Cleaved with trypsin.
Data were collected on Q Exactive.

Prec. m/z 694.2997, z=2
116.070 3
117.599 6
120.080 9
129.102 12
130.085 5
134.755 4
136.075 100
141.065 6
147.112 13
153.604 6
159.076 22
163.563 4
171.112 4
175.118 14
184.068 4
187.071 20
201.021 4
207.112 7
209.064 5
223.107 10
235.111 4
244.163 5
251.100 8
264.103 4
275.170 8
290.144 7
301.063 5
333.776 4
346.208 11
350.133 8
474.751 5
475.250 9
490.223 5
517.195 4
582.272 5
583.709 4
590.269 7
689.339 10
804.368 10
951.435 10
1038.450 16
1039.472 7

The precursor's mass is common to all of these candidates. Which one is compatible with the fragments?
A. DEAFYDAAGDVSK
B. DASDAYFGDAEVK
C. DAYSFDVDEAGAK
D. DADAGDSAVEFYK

Select C (DAYSFDVDEAGAK). Match counts for b and y ions: 1 for A, 2 for B, 10 for C and 2 for D.

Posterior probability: 99%
Annotated peaks: 136.075 is immonium Y, 159.076 is a2, 187.071 is b2, 147.112 is y1, 129.102 is y1-H2O, 346.208 is y4, 951.435 is y9, 804.368 is y8, 223.107 is YS-CO internal, 689.339 is y7, 120.080 is immonium F, 475.250 is y5, 251.100 is YS internal, 275.170 is y3, 350.133 is b3, 590.269 is y6, 130.085 is y1-NH3